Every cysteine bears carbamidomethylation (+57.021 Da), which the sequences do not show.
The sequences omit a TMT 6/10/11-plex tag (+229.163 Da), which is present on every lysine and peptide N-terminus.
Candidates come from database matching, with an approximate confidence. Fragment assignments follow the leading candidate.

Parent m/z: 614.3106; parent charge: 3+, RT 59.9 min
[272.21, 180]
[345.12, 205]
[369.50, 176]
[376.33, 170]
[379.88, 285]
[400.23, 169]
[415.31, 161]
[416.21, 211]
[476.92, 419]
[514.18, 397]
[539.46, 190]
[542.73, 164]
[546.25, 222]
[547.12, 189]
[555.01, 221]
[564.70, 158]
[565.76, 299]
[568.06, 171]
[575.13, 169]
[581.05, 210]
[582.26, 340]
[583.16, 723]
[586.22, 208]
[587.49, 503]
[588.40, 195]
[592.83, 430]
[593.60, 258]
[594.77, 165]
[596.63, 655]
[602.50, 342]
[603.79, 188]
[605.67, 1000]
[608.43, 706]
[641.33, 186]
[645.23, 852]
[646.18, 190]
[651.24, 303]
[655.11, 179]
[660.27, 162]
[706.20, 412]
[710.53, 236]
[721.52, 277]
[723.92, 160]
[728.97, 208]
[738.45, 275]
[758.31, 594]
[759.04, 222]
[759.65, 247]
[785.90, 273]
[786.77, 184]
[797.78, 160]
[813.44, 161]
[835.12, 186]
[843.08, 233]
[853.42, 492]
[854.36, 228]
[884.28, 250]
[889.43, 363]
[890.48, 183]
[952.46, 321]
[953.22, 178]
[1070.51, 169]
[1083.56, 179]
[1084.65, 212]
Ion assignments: 645.23: b4, 608.43: precursor-H2O+++, 758.31: b5, 853.42: y7, 476.92: y8++, 514.18: y4, 889.43: b6, 952.46: y8, 651.24: y5, 721.52: b11++, 738.45: y6, 854.36: y7 isotope, 546.25: b3, 646.18: b4 isotope, 890.48: b6 isotope, 272.21: y2, 1083.56: y9, 400.23: y3
Proposed peptides:
- SDNVIMVDSHNQPR, 99%
PTMs: only the fixed ones | Precursor error: -0.0 ppm | Matched intensity: 35% | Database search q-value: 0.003 | Specificity: one end was not made by the enzyme | Order taken from the database: S1-N3, P13-R14

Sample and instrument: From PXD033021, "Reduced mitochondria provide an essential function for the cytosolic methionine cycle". Origin (species): Paratrimastix pyriformis. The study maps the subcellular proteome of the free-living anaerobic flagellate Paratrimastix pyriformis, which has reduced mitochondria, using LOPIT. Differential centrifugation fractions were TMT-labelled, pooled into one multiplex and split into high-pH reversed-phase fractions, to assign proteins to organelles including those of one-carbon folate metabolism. Cleaved with trypsin. Instrument: Orbitrap Fusion (fragmentation by CID). MS2 resolution: low (0.5 m/z tolerance).